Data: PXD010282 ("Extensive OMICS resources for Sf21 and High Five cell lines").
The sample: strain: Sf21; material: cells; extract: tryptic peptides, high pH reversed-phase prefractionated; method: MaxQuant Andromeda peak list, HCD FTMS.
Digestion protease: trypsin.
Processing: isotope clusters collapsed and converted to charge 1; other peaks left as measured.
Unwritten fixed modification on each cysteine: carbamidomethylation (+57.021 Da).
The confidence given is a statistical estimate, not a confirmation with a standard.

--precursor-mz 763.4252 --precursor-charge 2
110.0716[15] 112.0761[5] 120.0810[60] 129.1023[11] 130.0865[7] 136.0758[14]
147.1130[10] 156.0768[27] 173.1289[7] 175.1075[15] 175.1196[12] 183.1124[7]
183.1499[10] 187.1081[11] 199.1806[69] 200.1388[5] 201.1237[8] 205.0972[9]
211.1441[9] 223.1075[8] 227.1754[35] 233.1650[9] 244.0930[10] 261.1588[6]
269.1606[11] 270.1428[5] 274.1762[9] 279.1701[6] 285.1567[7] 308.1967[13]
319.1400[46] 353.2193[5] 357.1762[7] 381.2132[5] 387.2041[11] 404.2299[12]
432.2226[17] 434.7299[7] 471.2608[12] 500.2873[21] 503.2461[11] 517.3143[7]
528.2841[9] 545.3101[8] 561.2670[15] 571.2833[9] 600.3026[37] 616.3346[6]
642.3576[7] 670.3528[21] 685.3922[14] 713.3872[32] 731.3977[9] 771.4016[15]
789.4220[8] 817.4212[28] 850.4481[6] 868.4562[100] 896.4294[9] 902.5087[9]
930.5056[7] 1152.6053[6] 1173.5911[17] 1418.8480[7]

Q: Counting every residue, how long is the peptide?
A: Residues: 13.

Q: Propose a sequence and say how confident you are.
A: IIFGNLPPIYELH
Match confidence: 98%

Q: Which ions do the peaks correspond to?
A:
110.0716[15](immonium H) 112.0761[5](?) 120.0810[60](immonium F) 129.1023[11](?) 130.0865[7](?) 136.0758[14](immonium Y)
147.1130[10](?) 156.0768[27](y1) 173.1289[7](?) 175.1075[15](?) 175.1196[12](?) 183.1124[7](?)
183.1499[10](int(LP-CO)) 187.1081[11](?) 199.1806[69](a2) 200.1388[5](?) 201.1237[8](?) 205.0972[9](int(FG))
211.1441[9](int(LP)) 223.1075[8](?) 227.1754[35](b2) 233.1650[9](int(IF-CO)) 244.0930[10](?) 261.1588[6](int(IF))
269.1606[11](y2) 270.1428[5](?) 274.1762[9](?) 279.1701[6](?) 285.1567[7](int(GNL)) 308.1967[13](int(LPP))
319.1400[46](int(FGN)) 353.2193[5](?) 357.1762[7](?) 381.2132[5](?) 387.2041[11](?) 404.2299[12](?)
432.2226[17](int(IFGN)) 434.7299[7](y7^2) 471.2608[12](int(PPIY)) 500.2873[21](?) 503.2461[11](int(PIYE)) 517.3143[7](a5)
528.2841[9](b5-NH3) 545.3101[8](b5) 561.2670[15](y4) 571.2833[9](?) 600.3026[37](int(PPIYE)) 616.3346[6](int(PIYEL))
642.3576[7](?) 670.3528[21](?) 685.3922[14](?) 713.3872[32](int(PPIYEL)) 731.3977[9](?) 771.4016[15](y6)
789.4220[8](?) 817.4212[28](?) 850.4481[6](y7-H2O) 868.4562[100](y7) 896.4294[9](?) 902.5087[9](?)
930.5056[7](?) 1152.6053[6](y10) 1173.5911[17](?) 1418.8480[7](?)